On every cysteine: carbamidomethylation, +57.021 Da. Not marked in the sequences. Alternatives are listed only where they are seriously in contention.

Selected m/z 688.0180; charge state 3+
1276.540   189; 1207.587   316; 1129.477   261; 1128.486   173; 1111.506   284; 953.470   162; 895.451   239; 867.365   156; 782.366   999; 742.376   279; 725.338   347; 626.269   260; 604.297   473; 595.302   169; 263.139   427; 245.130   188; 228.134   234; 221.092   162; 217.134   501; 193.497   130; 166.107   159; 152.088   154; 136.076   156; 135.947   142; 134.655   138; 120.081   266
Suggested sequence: EGTNLGVALPGTGIGVTCW[+3.9949]R (low, 40%)
Marked peaks: 228.134 (int(NL)), 604.297 (y11++), 626.269 (y4), 725.338 (y5), 742.376 (b8), 782.366 (y6), 895.451 (y7), 1207.587 (y11)

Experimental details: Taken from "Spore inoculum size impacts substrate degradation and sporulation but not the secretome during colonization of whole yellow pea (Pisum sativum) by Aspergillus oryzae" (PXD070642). Organisms in this study: Lathyrus oleraceus and Aspergillus oryzae RIB40. Sample conditions: material: aqueous extract of colonized pea; time: 7 days; medium: whole yellow pea (solid-state fermentation). The sample was digested using trypsin. Acquisition was done on Orbitrap Exploris 480.